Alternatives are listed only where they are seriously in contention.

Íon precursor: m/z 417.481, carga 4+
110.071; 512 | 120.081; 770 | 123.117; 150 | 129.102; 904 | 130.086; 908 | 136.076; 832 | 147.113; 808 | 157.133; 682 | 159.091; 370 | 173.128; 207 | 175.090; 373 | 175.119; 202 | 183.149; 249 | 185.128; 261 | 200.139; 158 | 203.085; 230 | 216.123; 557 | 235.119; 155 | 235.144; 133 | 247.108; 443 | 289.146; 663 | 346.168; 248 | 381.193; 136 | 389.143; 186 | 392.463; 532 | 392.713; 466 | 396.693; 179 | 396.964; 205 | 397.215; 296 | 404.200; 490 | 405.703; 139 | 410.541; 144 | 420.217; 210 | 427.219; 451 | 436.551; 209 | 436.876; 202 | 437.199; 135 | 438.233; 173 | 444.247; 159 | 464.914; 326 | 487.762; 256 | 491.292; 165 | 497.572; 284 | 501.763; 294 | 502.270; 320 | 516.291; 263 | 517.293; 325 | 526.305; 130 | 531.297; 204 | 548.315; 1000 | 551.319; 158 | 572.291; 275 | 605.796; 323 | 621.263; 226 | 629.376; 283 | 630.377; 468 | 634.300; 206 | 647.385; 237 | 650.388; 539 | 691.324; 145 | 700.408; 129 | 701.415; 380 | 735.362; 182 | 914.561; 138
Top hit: QYNIPHGPIVGSTRK, probability 90%
PTMs: none
Molecular formula: C74H119N23O21
Calculated mass: 1665.8951 Da
Share of listed intensity explained: 33%
Cleavages seen: 6 of 14
From protein: Emerin (Emd, O08579)
Location: 18-32
Observed mass: 1665.895 Da
Assigned peaks:
imm H: 110.071
y1-H2O: 129.102
y1-NH3: 130.086
imm Y: 136.076
y1: 147.113
b3-NH3: 389.143
b7-H2O²⁺: 396.693
b7²⁺: 405.703
y4: 491.292
b9-H2O²⁺: 501.763
y10-H2O²⁺: 517.293
y10²⁺: 526.305
y5: 548.315
y6-H2O: 629.376
y6: 647.385
b6-H2O: 735.362

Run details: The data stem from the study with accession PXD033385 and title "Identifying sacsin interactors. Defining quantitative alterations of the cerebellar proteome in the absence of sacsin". Species listed for the study: Homo sapiens and Mus musculus. Recorded for this sample: strain: C57BL/6; material: cerebellum; genotype: Sacs knockout; extract: whole tissue lysate (8 M urea); method: Orbitrap Exploris 480. Digestion enzyme: trypsin. Tandem mass spectra were obtained by HCD.